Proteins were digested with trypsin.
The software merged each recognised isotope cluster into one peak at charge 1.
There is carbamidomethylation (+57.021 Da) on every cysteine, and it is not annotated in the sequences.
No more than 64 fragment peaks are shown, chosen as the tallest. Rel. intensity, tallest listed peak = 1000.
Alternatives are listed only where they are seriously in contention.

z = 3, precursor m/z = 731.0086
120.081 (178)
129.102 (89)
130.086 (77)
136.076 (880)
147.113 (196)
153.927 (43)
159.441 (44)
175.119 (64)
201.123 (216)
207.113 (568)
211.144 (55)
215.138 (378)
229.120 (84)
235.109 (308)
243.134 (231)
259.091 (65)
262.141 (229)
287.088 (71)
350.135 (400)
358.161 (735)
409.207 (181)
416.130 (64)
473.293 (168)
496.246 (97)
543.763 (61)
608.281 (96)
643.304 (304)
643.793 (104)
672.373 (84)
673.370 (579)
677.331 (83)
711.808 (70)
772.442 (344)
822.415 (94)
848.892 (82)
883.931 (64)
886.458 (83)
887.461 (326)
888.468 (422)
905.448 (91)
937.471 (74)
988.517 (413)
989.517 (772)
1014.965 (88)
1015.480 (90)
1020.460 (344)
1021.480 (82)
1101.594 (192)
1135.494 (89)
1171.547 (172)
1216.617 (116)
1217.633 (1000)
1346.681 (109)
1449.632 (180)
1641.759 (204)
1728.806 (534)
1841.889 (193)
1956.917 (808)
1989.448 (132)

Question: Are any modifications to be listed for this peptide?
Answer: Yes, the peptide is modified: deamidation on N10.

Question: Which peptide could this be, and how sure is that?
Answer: YADLSHNRVN(deam)DYVFSFDK [90%]; YADLSHN(deam)RVNDYVFSFDK [5%]
Positional isomers that this scan does not fully resolve.

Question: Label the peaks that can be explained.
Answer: 120.081 [F immonium]; 129.102 [y1-18]; 130.086 [y1-17]; 136.076 [Y immonium]; 147.113 [y1]; 201.123 [internal LS]; 207.113 [a2]; 229.120 [internal DL]; 235.109 [b2]; 262.141 [y2]; 350.135 [b3]; 409.207 [y3]; 496.246 [y4]; 643.304 [y5]; 643.793 [b11(2+)]; 905.448 [y7]; 1020.460 [y8]; 1135.494 [y9]; 1171.547 [b10]; 1449.632 [b12]; 1641.759 [y13]; 1728.806 [y14]; 1841.889 [y15]; 1956.917 [y16]

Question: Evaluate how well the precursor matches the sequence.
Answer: m/z calculated: 731.0079. Resulting error: +1.0 ppm.

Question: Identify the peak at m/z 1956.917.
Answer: Assignment for m/z 1956.917: y16, i.e. the last 16 residues (DLSHNRVNDYVFSFDK), charge 1+.

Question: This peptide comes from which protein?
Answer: Probable arginine--tRNA ligase, cytoplasmic (LOC113497820, A0A7E5VYG1, Trichoplusia ni), residues 529 to 546.